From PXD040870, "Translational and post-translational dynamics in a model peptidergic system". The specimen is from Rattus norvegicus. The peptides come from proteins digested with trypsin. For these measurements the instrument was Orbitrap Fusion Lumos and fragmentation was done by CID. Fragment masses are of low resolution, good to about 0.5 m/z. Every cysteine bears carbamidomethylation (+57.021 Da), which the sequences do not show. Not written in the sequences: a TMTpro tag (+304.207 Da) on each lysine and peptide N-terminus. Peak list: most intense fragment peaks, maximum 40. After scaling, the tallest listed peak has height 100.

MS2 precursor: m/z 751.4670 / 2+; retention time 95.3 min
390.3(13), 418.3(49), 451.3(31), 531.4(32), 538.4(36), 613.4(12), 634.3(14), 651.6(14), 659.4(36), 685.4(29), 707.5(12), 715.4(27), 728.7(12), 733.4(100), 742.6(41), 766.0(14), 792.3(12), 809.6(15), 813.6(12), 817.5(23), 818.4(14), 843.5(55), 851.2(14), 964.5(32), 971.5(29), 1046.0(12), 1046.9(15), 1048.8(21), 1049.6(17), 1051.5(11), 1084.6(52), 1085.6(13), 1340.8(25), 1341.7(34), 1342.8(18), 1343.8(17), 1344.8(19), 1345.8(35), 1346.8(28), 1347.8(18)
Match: LLQSAFSK
Certainty: high, 99%
Calculated monoisotopic mass: 1500.9161 Da | Cleavages seen: 6 of 7 | Protein match: Neuroendocrine convertase 1 (Pcsk1, P28840) | Residues: 670-677 | Protein's organism: Rattus norvegicus | Order taken from the database: S4-A5
Annotation: a1 390.3; b1 418.3; y1 451.3; b2 531.4; y2 538.4; b3 659.4; y3 685.4; precursor-H2O^2 742.6; b5 817.5; b5 iso1 818.4; y5 843.5; b6 964.5; y6 971.5; b7 1051.5; y7 1084.6; y7 iso1 1085.6